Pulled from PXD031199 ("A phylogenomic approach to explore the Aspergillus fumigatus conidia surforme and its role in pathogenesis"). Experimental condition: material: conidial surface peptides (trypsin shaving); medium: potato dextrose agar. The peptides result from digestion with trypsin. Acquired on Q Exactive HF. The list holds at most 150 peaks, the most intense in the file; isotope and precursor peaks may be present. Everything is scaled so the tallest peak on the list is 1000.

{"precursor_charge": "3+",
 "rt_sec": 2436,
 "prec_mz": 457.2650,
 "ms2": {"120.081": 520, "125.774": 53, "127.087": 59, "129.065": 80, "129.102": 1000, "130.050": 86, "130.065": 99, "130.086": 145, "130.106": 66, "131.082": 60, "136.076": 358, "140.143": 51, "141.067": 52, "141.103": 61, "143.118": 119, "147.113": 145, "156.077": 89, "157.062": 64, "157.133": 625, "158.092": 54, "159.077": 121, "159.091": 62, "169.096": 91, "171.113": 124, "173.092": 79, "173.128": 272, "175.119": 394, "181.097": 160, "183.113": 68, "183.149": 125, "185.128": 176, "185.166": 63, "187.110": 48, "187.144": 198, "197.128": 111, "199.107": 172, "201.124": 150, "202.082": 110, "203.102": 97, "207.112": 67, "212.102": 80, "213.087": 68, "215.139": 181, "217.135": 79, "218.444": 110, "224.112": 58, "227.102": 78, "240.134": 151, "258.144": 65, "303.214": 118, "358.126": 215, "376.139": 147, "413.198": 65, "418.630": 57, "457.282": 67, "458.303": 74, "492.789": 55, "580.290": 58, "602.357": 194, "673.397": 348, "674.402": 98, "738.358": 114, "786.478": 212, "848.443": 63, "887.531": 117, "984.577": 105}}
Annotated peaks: 175.12 y1 +R, 303.21 y2 +K, 602.36 y5 +GIE, 673.40 y6 +A, 786.48 y7 +L, 887.53 y8 +T, 984.58 y9 +P, 492.79 y9²⁺, 185.13 b2 +AI, 158.09 y1-NH3, 157.13 a2, 674.40 y6 iso1
Top hit: AISNPTLAGIEKR 0.99
Calculated mass: 1368.7725 Da | Backbone bonds with an ion: 8 of 12 | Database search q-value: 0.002 | Observed mass: 1368.773 Da | Residues the ladder does not order: A1-I2, S3-N4, G9-E11